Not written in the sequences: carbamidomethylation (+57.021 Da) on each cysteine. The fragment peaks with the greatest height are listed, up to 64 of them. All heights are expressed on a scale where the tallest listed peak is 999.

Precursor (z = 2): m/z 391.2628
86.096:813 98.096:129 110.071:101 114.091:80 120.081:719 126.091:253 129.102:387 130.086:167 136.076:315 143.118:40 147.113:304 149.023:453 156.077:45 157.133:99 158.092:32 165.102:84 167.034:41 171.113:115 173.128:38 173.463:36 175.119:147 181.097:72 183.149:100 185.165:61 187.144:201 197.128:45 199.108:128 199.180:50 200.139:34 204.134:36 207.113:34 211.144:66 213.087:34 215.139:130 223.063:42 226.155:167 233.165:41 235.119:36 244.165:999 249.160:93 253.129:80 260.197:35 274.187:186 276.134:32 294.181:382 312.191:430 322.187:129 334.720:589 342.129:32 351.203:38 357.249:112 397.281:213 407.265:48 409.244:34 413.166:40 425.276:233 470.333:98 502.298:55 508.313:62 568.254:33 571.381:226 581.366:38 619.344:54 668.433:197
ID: IPTLIPK
Match confidence: high, 99%
Also possible: none
Molecular formula: C38H68N8O9; Theoretical neutral mass: 780.5109 Da; Error: +0.2 ppm; Matched intensity: 61%; Cleavages seen: 6 of 6; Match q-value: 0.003; Neutral mass: 780.511 Da; Order not shown by the fragments: none
Assignments: [(147.113, "y(1) +K"), (244.165, "y(2) +P"), (357.249, "y(3) +I"), (470.333, "y(4) +L"), (571.381, "y(5) +T"), (668.433, "y(6) +P"), (334.720, "y(6)²⁺"), (211.144, "b(2) +IP"), (312.191, "b(3) +T"), (425.276, "b(4) +L"), (129.102, "y(1)-H2O"), (130.086, "y(1)-NH3"), (226.155, "y(2)-H2O"), (294.181, "b(3)-H2O"), (407.265, "b(4)-H2O"), (183.149, "a(2)"), (397.281, "a(4)"), (171.113, "int. PT-CO"), (181.097, "int. PT-H2O"), (187.144, "int. TL-CO"), (197.128, "int. TL-H2O"), (199.108, "int. PT"), (215.139, "int. TL"), (86.096, "Imm-L/I")]

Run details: Digested with trypsin. The peptide ions were fragmented by HCD; the mass spectrometer was Orbitrap Fusion.